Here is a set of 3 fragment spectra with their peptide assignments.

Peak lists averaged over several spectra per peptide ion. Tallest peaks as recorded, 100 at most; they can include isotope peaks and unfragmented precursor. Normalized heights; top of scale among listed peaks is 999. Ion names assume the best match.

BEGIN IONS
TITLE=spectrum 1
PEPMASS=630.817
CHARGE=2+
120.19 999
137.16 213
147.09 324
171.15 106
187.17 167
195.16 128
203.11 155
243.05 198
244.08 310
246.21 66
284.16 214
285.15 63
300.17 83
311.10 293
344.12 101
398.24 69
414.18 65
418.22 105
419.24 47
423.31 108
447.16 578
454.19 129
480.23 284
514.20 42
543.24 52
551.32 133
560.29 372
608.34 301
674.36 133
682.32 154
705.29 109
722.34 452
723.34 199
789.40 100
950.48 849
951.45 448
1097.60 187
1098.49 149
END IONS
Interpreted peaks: 147.09 (y1 +K); 423.31 (y3 +YL); 480.23 (y4 +G); 551.32 (y5 +A); 608.34 (y6 +G); 722.34 (y7 +N); 418.22 (y8 2+ +I); 950.48 (y9 +D); 1097.60 (y10 +F); 311.10 (b2 +YF); 705.29 (y7-NH3); 398.24 (a3); 682.32 (a6); 120.19 (immonium F); 723.34 (y7 13C); 951.45 (y9 13C); 1098.49 (y10 13C)
Candidate peptides:
1. YFDINGAGYLK (99%)
Calculated mass: 1259.6186 Da
Intensity explained: 61%

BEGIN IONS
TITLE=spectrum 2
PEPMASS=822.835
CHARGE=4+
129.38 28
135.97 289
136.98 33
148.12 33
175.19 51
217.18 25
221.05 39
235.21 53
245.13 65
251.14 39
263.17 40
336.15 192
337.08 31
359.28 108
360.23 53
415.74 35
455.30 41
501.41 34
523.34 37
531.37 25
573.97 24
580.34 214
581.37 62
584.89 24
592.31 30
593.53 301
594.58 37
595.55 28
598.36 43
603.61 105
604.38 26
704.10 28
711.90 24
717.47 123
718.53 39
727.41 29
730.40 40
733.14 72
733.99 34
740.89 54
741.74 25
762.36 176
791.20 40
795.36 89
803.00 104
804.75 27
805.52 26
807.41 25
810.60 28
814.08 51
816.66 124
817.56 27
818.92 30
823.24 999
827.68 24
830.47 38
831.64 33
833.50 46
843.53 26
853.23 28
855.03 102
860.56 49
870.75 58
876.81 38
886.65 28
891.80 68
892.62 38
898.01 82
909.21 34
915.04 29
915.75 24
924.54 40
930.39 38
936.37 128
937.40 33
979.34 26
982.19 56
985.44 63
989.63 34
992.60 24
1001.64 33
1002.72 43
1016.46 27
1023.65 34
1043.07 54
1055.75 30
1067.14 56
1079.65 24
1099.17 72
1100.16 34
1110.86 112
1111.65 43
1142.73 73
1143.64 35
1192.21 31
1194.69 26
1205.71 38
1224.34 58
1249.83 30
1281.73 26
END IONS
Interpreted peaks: 175.19 (y1 +R); 523.34 (y4 +GYQ); 580.34 (y5 +G); 717.47 (y6 +H); 359.28 (y6 2+); 830.47 (y7 +L); 1001.64 (y9 +GN); 1205.71 (y11 +GF); 603.61 (y11 2+); 803.00 (y14 2+ +RQD); 860.56 (y15 2+ +D); 573.97 (y15 3+); 982.19 (y17 2+ +NE); 1055.75 (y18 2+ +M(ox)); 1099.17 (y19 2+ +S); 1142.73 (y20 2+ +S); 762.36 (y20 3+); 1224.34 (y21 2+ +Y); 816.66 (y21 3+); 1281.73 (y22 2+ +D); 855.03 (y22 3+); 936.37 (y24 3+ +DE); 221.05 (b2 +YG); 336.15 (b3 +D); 598.36 (b5 +FD); 898.01 (y23 3+ or b23-H2O 3+); 135.97 (immonium Y); 581.37 (y5 13C); 718.53 (y6 13C)
Candidate peptides:
1. YGDFDEDYSSM(ox)NEDRQDGFGNLHGGYQR (99%)
Calculated mass: 3287.3123 Da
Intensity explained: 39%

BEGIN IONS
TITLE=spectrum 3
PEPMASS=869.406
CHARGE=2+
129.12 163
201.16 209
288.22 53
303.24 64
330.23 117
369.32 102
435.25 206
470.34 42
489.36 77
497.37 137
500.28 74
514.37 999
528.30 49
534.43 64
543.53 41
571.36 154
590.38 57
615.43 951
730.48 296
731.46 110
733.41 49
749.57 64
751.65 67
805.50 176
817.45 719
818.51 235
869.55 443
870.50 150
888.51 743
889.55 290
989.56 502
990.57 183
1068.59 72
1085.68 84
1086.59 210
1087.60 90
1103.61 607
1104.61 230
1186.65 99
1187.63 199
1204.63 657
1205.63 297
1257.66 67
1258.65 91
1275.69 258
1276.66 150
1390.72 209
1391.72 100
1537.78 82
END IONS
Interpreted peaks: 303.24 (y2 +QR); 514.37 (y5 +PGG); 615.43 (y6 +T); 730.48 (y7 +D); 817.45 (y8 +S); 888.51 (y9 +A); 989.56 (y10 +T); 1103.61 (y11 +N); 1204.63 (y12 +T); 1275.69 (y13 +A); 1390.72 (y14 +D); 1537.78 (y15 +F); 201.16 (b2 +VT); 534.43 (b5 +FDA); 749.57 (b7 +TN); 497.37 (y5-NH3); 1085.68 (y11-H2O); 1086.59 (y11-NH3); 543.53 (y11-H2O 2+); 1186.65 (y12-H2O); 1187.63 (y12-NH3); 1257.66 (y13-H2O); 1258.65 (y13-NH3); 330.23 (b3-H2O); 435.25 (a4); 818.51 (y8 13C); 889.55 (y9 13C); 1087.60 (y11-NH3 13C); 1104.61 (y11 13C); 1205.63 (y12 13C); 1276.66 (y13 13C); 1391.72 (y14 13C)
Candidate peptides:
1. VTFDATNTASDTPGGQR (99%)
Calculated mass: 1736.7966 Da
Intensity explained: 82%

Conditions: Organism(s): Zea mays. Dissociation method: HCD. Fragments were measured at unit resolution, so match them within 0.5 m/z.